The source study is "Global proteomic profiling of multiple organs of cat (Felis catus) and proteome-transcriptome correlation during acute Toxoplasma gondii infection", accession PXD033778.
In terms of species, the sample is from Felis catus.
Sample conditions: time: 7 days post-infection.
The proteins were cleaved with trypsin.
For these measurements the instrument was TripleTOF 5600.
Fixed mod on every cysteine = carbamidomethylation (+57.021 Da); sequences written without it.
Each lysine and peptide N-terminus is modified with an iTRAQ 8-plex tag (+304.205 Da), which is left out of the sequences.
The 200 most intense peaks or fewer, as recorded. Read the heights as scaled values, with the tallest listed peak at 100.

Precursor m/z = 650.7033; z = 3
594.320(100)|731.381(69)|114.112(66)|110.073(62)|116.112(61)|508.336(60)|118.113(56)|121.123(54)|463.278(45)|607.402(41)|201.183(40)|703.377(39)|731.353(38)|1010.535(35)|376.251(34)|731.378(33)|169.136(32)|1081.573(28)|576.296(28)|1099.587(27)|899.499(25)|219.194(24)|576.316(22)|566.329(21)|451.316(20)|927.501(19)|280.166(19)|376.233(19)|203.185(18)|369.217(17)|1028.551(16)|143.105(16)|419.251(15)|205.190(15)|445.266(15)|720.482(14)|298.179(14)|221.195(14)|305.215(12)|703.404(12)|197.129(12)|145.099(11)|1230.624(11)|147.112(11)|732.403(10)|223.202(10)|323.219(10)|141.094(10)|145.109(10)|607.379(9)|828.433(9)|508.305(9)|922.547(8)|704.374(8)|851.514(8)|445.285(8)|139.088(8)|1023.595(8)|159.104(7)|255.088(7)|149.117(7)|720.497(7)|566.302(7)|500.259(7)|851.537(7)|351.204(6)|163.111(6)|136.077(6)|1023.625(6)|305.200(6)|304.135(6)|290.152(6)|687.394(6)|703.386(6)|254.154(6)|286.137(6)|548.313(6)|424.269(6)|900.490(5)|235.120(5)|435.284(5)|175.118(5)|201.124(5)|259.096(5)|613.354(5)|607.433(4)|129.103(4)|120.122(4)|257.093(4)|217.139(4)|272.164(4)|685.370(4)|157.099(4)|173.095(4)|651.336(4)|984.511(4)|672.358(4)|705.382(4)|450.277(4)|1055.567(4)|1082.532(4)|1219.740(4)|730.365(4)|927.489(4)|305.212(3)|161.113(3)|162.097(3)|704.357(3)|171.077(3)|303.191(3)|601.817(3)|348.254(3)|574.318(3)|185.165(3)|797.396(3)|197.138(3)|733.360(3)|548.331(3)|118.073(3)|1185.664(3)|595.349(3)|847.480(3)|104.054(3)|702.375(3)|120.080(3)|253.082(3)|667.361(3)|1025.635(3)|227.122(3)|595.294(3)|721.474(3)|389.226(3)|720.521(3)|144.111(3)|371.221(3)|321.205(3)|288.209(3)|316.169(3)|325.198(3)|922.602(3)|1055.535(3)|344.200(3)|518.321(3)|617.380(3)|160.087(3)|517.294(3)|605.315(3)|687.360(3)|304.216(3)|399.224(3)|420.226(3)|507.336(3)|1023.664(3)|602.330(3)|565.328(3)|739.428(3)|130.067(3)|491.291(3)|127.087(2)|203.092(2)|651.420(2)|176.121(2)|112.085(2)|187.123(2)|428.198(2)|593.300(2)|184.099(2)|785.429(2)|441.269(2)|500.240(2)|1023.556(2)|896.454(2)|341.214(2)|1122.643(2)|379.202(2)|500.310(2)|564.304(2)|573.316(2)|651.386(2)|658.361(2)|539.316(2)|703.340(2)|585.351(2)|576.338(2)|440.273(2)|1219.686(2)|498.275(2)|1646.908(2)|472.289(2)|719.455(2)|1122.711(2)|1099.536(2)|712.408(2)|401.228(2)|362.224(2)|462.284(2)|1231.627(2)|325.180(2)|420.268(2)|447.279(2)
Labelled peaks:
mz,ion
451.316,y1
508.336,y2
607.402,y3
720.497,y4
851.537,y5
1023.625,y7
1219.740,y9
376.251,b1
463.278,b2
594.320,b3
731.381,b4
828.433,b5
927.501,b6
1028.551,b7
1099.587,b8
1230.624,b9
672.358,b10(2+)
445.266,b2-H2O
576.316,b3-H2O
1010.535,b7-H2O
1081.573,b8-H2O
348.254,a1
435.284,a2
566.329,a3
703.386,a4
129.103,internal VG-CO
157.099,internal VG
197.129,internal PV
201.124,internal VT
235.120,internal HP
304.135,internal TAM
316.169,internal AML
344.200,internal MLV
104.054,Imm-M
110.073,Imm-H
305.212,whole tag
114.112,reporter ion
116.112,reporter ion
118.113,reporter ion
120.122,reporter ion
121.123,reporter ion
1231.627,b9 M+1
Putative peptide: ASMHPVTAMLVGK (secure)
Intensity explained: 50%
Bond coverage: 12 of 12
Neutral mass: 1949.088 Da
Order not shown by the fragments: none